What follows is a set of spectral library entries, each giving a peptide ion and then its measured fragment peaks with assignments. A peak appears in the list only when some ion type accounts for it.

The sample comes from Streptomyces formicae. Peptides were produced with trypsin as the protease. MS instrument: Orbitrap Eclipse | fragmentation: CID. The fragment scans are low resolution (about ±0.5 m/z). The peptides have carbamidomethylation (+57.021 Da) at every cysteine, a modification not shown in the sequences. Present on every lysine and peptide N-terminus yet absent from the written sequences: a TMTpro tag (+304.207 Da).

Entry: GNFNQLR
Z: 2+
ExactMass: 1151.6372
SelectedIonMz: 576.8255
peak_mz: [175.1, 271.2, 416.3, 476.3, 513.3, 530.2, 567.8, 623.4, 677.3, 737.4, 791.4, 847.4, 848.5, 849.4, 865.4, 978.5, 979.4]
RelativeIntensity: [194, 150, 166, 395, 140, 67, 443, 363, 123, 375, 130, 64, 219, 41, 669, 1000, 175]
assignment: ["y1", "y2-NH3", "y3", "b2", "y4-NH3", "y4", "precursor-H2O²⁺", "b3", "y5", "b4", "y6", "b5-H2O", "b5-NH3", "b5-NH3+i", "b5", "b6", "b6+i"]
ID confidence: very strong, 99%

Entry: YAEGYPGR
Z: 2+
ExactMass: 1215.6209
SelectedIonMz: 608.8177
peak_mz: [312.2, 329.2, 440.2, 468.2, 492.2, 521.3, 539.3, 549.3, 550.3, 599.9, 640.4, 668.3, 678.2, 725.4, 726.3, 749.4, 750.2, 860.5, 870.4, 888.5, 889.5, 985.5, 1042.5, 1043.4]
RelativeIntensity: [222, 121, 53, 216, 36, 24, 127, 1000, 40, 335, 31, 760, 97, 147, 35, 258, 25, 87, 22, 768, 36, 53, 151, 27]
assignment: ["y3-NH3", "y3", "a1", "b1", "y4", "b2-H2O", "b2", "y5", "y5+i", "precursor-H2O²⁺", "a3", "b3", "y6", "b4", "b4+i", "y7", "y7+i", "a5", "b5-H2O", "b5", "b5+i", "b6", "b7", "b7+i"]
ID confidence: very strong, 99%

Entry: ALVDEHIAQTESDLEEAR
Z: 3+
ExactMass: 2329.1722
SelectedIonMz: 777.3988
peak_mz: [485.3, 541.8, 577.3, 617.4, 641.8, 703.4, 791.4, 805.4, 814.6, 819.4, 832.5, 833.4, 857.9, 948.4, 949.4, 1043.5, 1049.4, 1079.0, 1177.5, 1178.5, 1248.5, 1361.8]
RelativeIntensity: [1000, 343, 322, 80, 176, 384, 124, 221, 168, 51, 329, 178, 162, 162, 56, 232, 141, 127, 165, 112, 348, 80]
assignment: ["b6²⁺", "b7²⁺", "b8²⁺", "y5", "b9²⁺", "b4", "b12-NH3²⁺ or b12-H2O²⁺", "y14-H2O²⁺", "y14²⁺", "y7", "b5", "b5+i", "b13²⁺", "y8", "y8+i", "b16²⁺", "y9", "b17²⁺", "y10", "y10+i", "y11", "y12"]
ID confidence: very strong, 99%

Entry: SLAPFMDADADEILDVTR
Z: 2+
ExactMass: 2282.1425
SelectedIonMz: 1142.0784
peak_mz: [375.2, 392.2, 477.2, 487.3, 490.2, 505.3, 548.4, 576.4, 577.3, 603.3, 716.5, 820.4, 845.5, 846.3, 951.5, 1031.5, 1066.5, 1120.6, 1121.5, 1217.6, 1218.6, 1252.6, 1253.5, 1323.6, 1332.6, 1333.6, 1438.7, 1439.5, 1463.7, 1464.5, 1567.7, 1610.7, 1680.7, 1681.7, 1689.7, 1707.8, 1708.8, 1778.8, 1793.8, 1891.9, 1892.8, 1908.8]
RelativeIntensity: [44, 91, 27, 29, 24, 172, 39, 451, 37, 20, 61, 39, 266, 25, 48, 406, 335, 122, 24, 439, 85, 328, 43, 53, 98, 27, 209, 35, 103, 24, 73, 48, 40, 21, 20, 1000, 354, 194, 42, 84, 28, 112]
assignment: ["y3", "b1", "a2", "b2-H2O", "y4", "b2", "a3", "b3", "b3+i", "y5", "y6", "b5", "y7", "y7+i", "b6", "y9", "b7", "b8-NH3", "b8-NH3+i", "y11", "y11+i", "b9", "b9+i", "b10", "y12", "y12+i", "b11", "b11+i", "y13", "y13+i", "b12", "y14", "b13", "b13+i", "y15-H2O", "y15", "y15+i", "y16", "b14", "y17", "y17+i", "b15"]
ID confidence: very strong, 99%